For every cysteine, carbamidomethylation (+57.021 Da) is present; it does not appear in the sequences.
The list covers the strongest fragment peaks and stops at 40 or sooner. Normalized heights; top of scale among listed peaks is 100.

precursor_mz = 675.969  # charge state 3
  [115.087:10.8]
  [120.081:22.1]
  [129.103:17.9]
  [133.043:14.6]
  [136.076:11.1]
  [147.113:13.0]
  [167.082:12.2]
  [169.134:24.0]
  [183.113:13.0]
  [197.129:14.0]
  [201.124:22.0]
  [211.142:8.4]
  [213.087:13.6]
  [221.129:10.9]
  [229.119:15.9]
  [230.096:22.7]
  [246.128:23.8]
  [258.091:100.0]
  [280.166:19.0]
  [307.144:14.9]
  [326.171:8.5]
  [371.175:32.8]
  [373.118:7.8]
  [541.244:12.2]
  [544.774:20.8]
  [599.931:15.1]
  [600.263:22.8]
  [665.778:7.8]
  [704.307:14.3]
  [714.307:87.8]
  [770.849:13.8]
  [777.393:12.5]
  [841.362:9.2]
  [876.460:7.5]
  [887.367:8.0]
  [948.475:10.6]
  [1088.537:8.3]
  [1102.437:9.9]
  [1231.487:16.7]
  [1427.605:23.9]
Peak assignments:
147.113,y1 +K
307.144,y2 +C
541.244,y4 +SF
704.307,y5 +Y
841.362,y6 +H
1102.437,y8 +CT
1231.487,y9 +E
665.778,y10++ +V
1427.605,y11 +P
714.307,y11++
770.849,y12++ +I
599.931,y14+++ +PC
229.119,b2 +LD
326.171,b3 +P
129.103,y1-H2O
777.393,b7-H2O
201.124,a2
169.134,internal PV-CO
197.129,internal PV
211.142,internal IP
213.087,internal DP
230.096,internal PC-CO
258.091,internal PC
371.175,internal PCI
373.118,internal DPC
120.081,imm F
133.043,imm C(cam)
136.076,imm Y
600.263,y14+++ iso1
Call: LDPCIPVECTHYSFCK
Estimated probability: 99%
Molecular formula: C88H132N22O27S3
Theoretical neutral mass: 2024.8794 Da
Intensity explained: 81%
Backbone bonds with an ion: 12 of 15
Protein: Uncharacterized protein LOC116295464 (LOC116295464, A0A6P8HUT7)
Position in protein: 304-319
Termini: one end was not made by the enzyme

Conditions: Taxonomy: Actinia fragacea. Sample details: extract: SDT buffer protein extract, trypsin digest. Protein cleavage by trypsin. Instrument used: Q Exactive HF. Fragmentation used: HCD.